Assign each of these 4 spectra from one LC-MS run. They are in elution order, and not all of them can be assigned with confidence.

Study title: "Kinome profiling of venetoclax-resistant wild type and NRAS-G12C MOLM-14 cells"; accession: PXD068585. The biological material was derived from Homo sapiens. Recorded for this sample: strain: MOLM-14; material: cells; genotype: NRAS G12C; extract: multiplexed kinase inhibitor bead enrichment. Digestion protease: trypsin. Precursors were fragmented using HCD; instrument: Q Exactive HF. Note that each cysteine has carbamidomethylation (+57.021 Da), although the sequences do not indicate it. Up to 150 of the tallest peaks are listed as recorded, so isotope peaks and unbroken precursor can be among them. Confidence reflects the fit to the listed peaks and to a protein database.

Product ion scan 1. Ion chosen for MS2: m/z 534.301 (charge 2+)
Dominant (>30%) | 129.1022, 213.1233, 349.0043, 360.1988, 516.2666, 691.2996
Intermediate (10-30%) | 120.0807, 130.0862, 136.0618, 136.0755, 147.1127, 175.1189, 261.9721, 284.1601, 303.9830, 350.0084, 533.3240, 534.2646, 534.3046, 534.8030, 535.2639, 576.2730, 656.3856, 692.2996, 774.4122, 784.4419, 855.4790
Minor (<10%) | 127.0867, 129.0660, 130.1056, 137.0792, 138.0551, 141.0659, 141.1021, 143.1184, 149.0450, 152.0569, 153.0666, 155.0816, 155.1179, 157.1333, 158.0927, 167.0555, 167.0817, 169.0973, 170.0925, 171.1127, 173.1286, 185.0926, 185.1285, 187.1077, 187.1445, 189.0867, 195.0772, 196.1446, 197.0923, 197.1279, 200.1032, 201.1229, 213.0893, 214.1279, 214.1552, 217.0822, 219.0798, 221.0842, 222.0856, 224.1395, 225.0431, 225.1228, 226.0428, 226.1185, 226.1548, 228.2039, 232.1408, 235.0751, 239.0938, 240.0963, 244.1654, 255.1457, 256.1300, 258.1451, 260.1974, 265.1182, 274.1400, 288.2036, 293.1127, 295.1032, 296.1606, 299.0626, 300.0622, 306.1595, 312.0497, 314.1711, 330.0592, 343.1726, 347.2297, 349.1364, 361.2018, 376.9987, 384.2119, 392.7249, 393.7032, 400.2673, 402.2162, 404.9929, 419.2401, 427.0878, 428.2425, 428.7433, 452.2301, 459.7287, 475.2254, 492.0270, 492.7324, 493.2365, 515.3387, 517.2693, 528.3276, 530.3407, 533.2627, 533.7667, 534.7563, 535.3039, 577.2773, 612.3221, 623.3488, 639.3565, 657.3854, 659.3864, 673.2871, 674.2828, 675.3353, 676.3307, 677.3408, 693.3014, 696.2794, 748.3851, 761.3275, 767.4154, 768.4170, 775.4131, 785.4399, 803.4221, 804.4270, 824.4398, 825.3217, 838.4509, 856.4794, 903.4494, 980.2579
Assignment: (ac)-GLAQQQRPK [75%]
Fragment assignments: 129.1022 = y1-H2O | 130.0862 = y1-NH3 | 130.1056 = y1-H2O+i | 147.1127 = y1 | 185.1285 = a2 | 213.1233 = b2 | 214.1279 = b2+i | 226.1548 = y2-H2O | 244.1654 = y2 | 284.1601 = b3 | 384.2119 = y6-NH3²⁺ | 392.7249 = y6²⁺ | 400.2673 = y3 | 428.2425 = y7²⁺ | 428.7433 = y7²⁺+i | 528.3276 = y4 | 534.3046 = p²⁺ | 534.8030 = p²⁺+i | 535.3039 = p²⁺+2i | 639.3565 = y5-NH3 | 656.3856 = y5 | 657.3854 = y5+i | 767.4154 = y6-NH3 | 768.4170 = y6-NH3+i | 784.4419 = y6 | 785.4399 = y6+i | 824.4398 = b7 | 838.4509 = y7-NH3 | 855.4790 = y7 | 856.4794 = y7+i

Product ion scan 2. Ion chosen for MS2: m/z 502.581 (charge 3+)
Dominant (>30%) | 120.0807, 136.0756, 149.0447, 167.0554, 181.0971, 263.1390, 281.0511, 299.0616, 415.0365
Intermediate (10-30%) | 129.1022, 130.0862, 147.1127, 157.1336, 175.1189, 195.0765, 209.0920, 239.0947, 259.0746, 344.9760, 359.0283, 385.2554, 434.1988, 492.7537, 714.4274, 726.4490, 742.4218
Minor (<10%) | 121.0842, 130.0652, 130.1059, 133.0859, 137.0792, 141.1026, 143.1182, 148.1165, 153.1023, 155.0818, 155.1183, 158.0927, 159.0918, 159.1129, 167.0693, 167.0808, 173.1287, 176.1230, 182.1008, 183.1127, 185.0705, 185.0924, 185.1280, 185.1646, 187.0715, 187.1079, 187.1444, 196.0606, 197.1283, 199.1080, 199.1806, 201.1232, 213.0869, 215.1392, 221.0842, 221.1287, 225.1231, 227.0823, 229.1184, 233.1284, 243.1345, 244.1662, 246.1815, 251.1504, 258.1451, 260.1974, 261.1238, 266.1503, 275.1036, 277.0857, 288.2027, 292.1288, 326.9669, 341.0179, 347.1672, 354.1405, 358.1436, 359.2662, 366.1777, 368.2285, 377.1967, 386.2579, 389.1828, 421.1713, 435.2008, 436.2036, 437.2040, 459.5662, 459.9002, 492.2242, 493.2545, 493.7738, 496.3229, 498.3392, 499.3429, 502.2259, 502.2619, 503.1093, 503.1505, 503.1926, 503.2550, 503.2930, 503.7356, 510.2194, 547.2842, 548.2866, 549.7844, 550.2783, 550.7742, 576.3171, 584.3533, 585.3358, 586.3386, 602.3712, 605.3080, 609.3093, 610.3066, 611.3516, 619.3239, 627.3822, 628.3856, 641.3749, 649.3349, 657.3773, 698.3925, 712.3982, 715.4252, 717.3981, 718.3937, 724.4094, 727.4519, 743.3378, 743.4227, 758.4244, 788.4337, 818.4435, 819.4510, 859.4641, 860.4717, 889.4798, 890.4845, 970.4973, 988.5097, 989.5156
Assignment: (ac)-SPYQEFTDHLVK [65%]
Fragment assignments: 120.0807 = F immonium | 121.0842 = F immonium+i | 129.1022 = y1-H2O | 130.0862 = y1-NH3 | 130.1059 = y1-H2O+i | 136.0756 = Y immonium | 137.0792 = Y immonium+i | 147.1127 = y1 | 148.1165 = y1+i | 199.1080 = a2 | 209.0920 = b2-H2O | 246.1815 = y2 | 359.2662 = y3 | 459.5662 = y11³⁺ | 459.9002 = y11³⁺+i | 496.3229 = y4 | 549.7844 = y9-H2O²⁺ | 550.2783 = y9-NH3²⁺ | 611.3516 = y5 | 712.3982 = y6 | 859.4641 = y7 | 860.4717 = y7+i | 970.4973 = y8-H2O | 988.5097 = y8 | 989.5156 = y8+i

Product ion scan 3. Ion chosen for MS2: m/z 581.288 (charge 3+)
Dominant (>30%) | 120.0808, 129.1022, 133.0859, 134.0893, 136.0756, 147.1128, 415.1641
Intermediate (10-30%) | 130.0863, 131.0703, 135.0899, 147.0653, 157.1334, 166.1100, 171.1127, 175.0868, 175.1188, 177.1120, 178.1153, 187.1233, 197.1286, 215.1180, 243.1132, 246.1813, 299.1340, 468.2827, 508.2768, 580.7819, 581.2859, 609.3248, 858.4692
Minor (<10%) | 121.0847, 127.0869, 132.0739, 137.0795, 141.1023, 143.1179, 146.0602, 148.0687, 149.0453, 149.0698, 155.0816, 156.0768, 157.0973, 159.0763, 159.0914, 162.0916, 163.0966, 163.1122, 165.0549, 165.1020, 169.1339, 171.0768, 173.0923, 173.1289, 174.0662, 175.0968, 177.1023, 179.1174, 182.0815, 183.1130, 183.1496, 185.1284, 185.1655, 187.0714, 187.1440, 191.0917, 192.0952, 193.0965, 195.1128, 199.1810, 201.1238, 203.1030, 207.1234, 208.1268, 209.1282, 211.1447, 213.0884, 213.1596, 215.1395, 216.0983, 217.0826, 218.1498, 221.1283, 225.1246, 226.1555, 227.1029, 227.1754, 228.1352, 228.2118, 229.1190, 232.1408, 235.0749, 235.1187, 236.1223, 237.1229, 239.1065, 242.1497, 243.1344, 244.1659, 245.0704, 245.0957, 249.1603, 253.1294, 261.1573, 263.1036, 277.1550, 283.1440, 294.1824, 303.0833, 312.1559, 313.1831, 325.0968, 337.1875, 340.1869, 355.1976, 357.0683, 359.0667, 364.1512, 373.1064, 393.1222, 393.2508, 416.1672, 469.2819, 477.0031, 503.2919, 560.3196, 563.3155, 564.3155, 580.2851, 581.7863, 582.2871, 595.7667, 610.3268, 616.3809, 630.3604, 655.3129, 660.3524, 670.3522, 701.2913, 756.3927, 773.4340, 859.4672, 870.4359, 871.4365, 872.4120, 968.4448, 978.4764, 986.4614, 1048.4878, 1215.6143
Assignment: KPELW(ox)SDNFTDFVK [90%]
Fragment assignments: 120.0808 = F immonium | 121.0847 = F immonium+i | 129.1022 = y1-H2O | 130.0863 = y1-NH3 | 147.1128 = y1 | 159.0914 = W immonium | 197.1286 = y3²⁺ | 209.1282 = b2-NH3 | 226.1555 = b2 | 246.1813 = y2 | 337.1875 = b3-H2O | 340.1869 = internal PEL | 355.1976 = b3 | 364.1512 = internal FTD | 393.2508 = y3 | 468.2827 = b4 | 469.2819 = b4+i | 508.2768 = y4 | 581.2859 = p³⁺ | 609.3248 = y5 | 610.3268 = y5+i | 670.3522 = b5 | 756.3927 = y6 | 870.4359 = y7 | 871.4365 = y7+i | 872.4120 = b7 | 968.4448 = b8-H2O | 986.4614 = b8

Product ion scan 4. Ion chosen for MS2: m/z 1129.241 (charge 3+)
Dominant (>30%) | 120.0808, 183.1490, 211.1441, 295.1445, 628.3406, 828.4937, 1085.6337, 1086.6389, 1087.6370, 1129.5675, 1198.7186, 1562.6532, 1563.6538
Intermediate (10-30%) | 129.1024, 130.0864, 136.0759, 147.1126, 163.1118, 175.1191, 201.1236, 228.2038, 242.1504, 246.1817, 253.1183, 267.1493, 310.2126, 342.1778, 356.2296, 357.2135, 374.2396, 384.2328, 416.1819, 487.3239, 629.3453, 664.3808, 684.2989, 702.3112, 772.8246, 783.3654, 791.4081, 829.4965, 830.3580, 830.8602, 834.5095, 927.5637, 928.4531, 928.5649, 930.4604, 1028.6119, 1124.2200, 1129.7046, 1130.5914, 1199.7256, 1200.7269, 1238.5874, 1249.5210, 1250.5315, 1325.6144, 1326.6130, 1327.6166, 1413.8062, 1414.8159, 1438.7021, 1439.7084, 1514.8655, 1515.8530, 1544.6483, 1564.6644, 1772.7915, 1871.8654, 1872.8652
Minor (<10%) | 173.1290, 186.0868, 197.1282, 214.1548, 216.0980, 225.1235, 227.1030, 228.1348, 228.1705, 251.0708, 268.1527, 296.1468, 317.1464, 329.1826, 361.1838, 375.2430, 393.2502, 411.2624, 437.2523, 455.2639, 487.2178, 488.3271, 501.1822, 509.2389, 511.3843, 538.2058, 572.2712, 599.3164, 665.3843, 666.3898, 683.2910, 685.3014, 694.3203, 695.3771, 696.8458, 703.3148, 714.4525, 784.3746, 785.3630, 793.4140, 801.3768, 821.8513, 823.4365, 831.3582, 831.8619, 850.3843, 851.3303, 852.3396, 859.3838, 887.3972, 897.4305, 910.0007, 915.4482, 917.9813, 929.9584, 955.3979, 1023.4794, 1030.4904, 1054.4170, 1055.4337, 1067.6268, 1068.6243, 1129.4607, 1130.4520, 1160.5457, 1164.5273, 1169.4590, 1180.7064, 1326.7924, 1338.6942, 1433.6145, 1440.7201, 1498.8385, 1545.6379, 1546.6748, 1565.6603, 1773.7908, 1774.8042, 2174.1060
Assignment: FFVDGQW(ox)THDPSEPIVTSQLGTVNNIIQVK [70%]
Fragment assignments: 120.0808 = F immonium | 129.1024 = y1-H2O | 130.0864 = y1-NH3 | 147.1126 = y1 | 173.1290 = internal VT-CO | 183.1490 = internal PI-CO | 186.0868 = internal GQ | 201.1236 = internal VT | 211.1441 = internal PI | 214.1548 = internal QL-CO | 216.0980 = internal SQ | 227.1030 = internal EP | 228.1348 = internal NI | 228.1705 = y2-H2O | 242.1504 = internal QL | 246.1817 = y2 | 267.1493 = a2 | 268.1527 = a2+i | 295.1445 = b2 | 296.1468 = b2+i | 310.2126 = internal PIV | 317.1464 = internal TSQ | 329.1826 = internal SQL | 342.1778 = internal NNI | 356.2296 = y3-H2O | 357.2135 = y3-NH3 | 374.2396 = y3 | 375.2430 = y3+i | 411.2624 = internal PIVT | 455.2639 = internal NNII | 487.3239 = y4 | 488.3271 = y4+i | 509.2389 = b4 | 694.3203 = b6 | 714.4525 = y6 | 772.8246 = b13-H2O²⁺ | 821.8513 = b14-NH3²⁺ | 828.4937 = y7 | 829.4965 = y7+i | 830.3580 = b14²⁺ | 830.8602 = b14²⁺+i | 831.3582 = b14²⁺+2i | 831.8619 = b14²⁺+3i | 927.5637 = y8 | 928.5649 = y8+i | 1028.6119 = y9 | 1067.6268 = y10-H2O | 1068.6243 = y10-H2O+i | 1085.6337 = y10 | 1086.6389 = y10+i | 1087.6370 = y10+2i | 1180.7064 = y11-H2O | 1198.7186 = y11 | 1199.7256 = y11+i | 1200.7269 = y11+2i | 1249.5210 = b10 | 1250.5315 = b10+i | 1413.8062 = y13 | 1414.8159 = y13+i | 1433.6145 = b12 | 1514.8655 = y14 | 1544.6483 = b13-H2O | 1562.6532 = b13 | 1563.6538 = b13+i | 1564.6644 = b13+2i | 1565.6603 = b13+3i | 1772.7915 = b15 | 1773.7908 = b15+i | 1774.8042 = b15+2i | 1871.8654 = b16 | 1872.8652 = b16+i